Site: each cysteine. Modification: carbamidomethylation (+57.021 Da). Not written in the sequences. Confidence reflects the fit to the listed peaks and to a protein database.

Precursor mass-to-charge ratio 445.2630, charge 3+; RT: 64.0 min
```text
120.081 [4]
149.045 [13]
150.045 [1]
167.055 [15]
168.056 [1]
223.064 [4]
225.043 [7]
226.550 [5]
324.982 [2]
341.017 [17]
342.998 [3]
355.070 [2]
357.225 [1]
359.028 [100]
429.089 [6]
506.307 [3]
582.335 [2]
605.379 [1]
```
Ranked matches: {"RLSPQFVAFLR": 0.90}
Mods: none
Molecular formula: C63H100N18O14
Precursor mass error: +0.4 ppm
Matched intensity: 6%
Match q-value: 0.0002
Residues the ladder does not order: R1-S3, P4-Q5, A8-R11
Peak labels:
* 506.31 = y(4)
* 605.38 = y(5)
* 357.23 = b(3)
* 582.34 = b(5)
* 120.08 = Imm-F

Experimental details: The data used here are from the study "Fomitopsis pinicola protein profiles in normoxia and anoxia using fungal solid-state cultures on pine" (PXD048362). Taxonomy: Fomitopsis pinicola. Protease: trypsin. Mass spectrometer: Orbitrap Exploris 480.